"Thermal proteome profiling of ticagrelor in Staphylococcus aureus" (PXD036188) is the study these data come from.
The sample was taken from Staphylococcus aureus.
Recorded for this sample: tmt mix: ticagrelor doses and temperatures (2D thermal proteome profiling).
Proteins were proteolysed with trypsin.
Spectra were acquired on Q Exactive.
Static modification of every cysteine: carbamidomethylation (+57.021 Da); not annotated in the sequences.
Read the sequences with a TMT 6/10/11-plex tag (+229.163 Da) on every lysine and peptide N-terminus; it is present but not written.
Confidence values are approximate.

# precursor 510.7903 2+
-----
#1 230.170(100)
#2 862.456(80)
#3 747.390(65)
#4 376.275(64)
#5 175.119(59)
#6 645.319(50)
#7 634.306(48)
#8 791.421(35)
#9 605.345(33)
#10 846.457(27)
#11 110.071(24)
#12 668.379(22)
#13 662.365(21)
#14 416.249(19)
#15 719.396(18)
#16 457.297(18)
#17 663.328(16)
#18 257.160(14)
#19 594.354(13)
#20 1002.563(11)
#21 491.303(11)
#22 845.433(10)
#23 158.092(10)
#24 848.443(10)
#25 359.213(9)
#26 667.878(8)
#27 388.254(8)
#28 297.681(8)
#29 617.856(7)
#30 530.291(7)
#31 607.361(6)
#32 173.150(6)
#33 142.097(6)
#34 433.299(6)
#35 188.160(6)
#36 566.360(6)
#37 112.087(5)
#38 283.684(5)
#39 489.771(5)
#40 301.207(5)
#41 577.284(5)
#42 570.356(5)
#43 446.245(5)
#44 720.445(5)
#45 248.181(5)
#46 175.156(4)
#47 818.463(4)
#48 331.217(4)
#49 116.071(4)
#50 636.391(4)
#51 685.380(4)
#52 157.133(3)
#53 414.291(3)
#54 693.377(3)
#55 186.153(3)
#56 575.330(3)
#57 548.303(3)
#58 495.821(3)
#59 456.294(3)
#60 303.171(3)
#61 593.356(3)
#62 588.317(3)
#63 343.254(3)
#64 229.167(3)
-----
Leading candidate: ESMGIVR [99%]
Modifications: only the fixed ones
Chemical formula: C40[13C]4H78N11[15N]O13S
Calculated mass: 1019.5637 Da
Error: +2.3 ppm
Explained intensity: 41%
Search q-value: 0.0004
Residues whose order the peaks leave open: none
Fragment matches: {"112.087": "immonium R-NH3", "158.092": "y1-NH3", "175.119": "y1", "230.170": "cleaved tag", "257.160": "y2-NH3", "331.217": "a1", "359.213": "b1", "446.245": "b2", "575.330": "y5", "577.284": "b3", "634.306": "b4", "662.365": "y6", "719.396": "a5", "747.390": "b5", "818.463": "a6", "846.457": "b6"}